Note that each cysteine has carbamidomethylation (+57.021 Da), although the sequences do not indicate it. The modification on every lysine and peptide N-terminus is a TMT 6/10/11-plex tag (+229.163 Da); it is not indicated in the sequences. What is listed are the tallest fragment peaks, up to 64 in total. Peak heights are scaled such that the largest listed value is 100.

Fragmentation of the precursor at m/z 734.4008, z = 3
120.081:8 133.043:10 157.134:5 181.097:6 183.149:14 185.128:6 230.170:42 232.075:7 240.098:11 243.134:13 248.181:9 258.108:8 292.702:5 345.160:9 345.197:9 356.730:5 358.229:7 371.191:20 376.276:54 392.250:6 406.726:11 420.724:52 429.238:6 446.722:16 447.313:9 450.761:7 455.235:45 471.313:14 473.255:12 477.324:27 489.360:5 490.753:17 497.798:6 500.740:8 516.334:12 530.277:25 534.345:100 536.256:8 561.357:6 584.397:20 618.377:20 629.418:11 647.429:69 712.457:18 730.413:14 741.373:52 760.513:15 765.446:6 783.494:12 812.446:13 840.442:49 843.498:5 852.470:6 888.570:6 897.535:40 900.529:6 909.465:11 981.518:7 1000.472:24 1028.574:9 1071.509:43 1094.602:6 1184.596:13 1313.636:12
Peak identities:
376.28  y1 +K
477.32  y2 +T
534.35  y3 +G
647.43  y4 +L
760.51  y5 +I
888.57  y6 +Q
345.20  b1 +D
473.26  b2 +Q
530.28  b3 +G
741.37  b5 +PN
840.44  b6 +V
1000.47  b7 +C
1071.51  b8 +A
1184.60  b9 +L
1313.64  b10 +Q[+0.9840]
516.33  y3-H2O
629.42  y4-H2O
812.45  a6
157.13  internal-AL-CO
185.13  internal-AL
232.08  internal-CA
243.13  internal-LQ[+0.9840]
258.11  internal-Q[+0.9840]Q
345.16  internal-CAL
371.19  internal-LQ[+0.9840]Q
133.04  imm C(cam)
230.17  cleaved tag
Peptide call: DQGPNVCALQ[+0.9840]QILGTK (prob. 0.95)
Theoretical neutral mass: 2200.1927 Da
Precursor mass error: -5.5 ppm
Bond coverage: 14 of 15
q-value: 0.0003
From protein: Periostin (POSTN, Q15063)
Position in protein: 38-53
Species: Homo sapiens

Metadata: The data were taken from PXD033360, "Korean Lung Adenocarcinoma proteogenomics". The sample under study is from Homo sapiens. Sample details: material: lung tissue; clinical group: never-smoker lung adenocarcinoma without EGFR or ALK alteration; extract: tryptic peptides, high-pH reversed-phase fraction, global proteome; fraction: 22. Protein cleavage by trypsin. Tandem mass spectra were obtained on Q Exactive by means of HCD fragmentation.